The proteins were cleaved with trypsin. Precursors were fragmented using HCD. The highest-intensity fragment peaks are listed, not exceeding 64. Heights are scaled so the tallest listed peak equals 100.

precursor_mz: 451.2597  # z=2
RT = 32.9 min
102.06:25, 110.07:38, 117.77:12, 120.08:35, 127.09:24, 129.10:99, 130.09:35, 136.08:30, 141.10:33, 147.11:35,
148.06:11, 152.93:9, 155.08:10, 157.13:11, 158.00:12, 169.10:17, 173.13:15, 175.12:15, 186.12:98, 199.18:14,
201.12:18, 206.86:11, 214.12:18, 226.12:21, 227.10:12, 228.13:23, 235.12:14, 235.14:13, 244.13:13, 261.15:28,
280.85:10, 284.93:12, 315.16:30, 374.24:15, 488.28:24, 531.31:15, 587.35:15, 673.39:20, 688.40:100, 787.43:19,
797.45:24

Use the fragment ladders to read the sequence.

Precursor neutral mass is 900.505 Da (m/z 451.2597, charge state 2+).

With water plus a proton (19.018) as the starting point, the y ladder from the C-terminus reads:
y1 147.11: +128.09 = K
y2 261.15: +114.04 = N
y3 374.24: +113.09 = L/I
y4 488.28: +114.04 = N
y5 587.35: +99.07 = V
y6 688.40: +101.05 = T
End of the y ladder to MH+: 213.11 = a gap (could be G + R, or N + V, in either order)

b series, N-terminal residue first, counted from a proton (1.007):
b2 214.12: +213.11 = a gap (could be G + R, or N + V, in either order)
b3 315.16: +101.04 = T

These steps get as far as (213.11 Da)TVNLNK, leaving the gaps open. I and L are not distinguished.

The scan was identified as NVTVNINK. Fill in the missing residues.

213.11: NV, 213.111 by calculation
Whole peptide: calculated 900.503 Da, measured 900.505.

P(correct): 99%
Matched peaks:
y1-H2O 129.10
y1-NH3 130.09
y1 147.11
a2 186.12
b2 214.12
y2-NH3 244.13
y2 261.15
b3 315.16
y3 374.24
y4 488.28
y5 587.35
y6 688.40